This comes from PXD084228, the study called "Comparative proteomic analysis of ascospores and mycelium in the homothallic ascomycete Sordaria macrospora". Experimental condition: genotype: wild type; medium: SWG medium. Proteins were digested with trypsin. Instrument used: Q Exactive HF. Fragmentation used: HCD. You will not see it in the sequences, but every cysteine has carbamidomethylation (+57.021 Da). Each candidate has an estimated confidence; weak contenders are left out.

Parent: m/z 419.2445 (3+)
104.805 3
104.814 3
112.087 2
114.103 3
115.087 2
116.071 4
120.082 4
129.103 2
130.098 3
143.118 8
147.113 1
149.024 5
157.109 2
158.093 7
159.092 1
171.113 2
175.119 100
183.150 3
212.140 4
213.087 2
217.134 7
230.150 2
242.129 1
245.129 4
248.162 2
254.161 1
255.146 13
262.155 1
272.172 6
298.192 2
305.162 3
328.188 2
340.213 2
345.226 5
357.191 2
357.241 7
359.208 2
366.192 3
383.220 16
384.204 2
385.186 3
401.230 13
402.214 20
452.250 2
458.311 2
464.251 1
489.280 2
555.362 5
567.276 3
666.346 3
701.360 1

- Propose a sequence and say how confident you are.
  KNFVPDPIAVR
Estimated confidence: 99%
Could also be: none close

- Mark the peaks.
  112.087 [immonium R-NH3] | 120.082 [immonium F] | 143.118 [internal-AV-CO] | 157.109 [y1-H2O] | 158.093 [y1-NH3] | 171.113 [internal-AV] | 175.119 [y1] | 213.087 [internal-PD] | 345.226 [y3] | 458.311 [y4] | 489.280 [b4] | 555.362 [y5] | 701.360 [b6]

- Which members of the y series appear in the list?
  y1, y3, y4 and y5.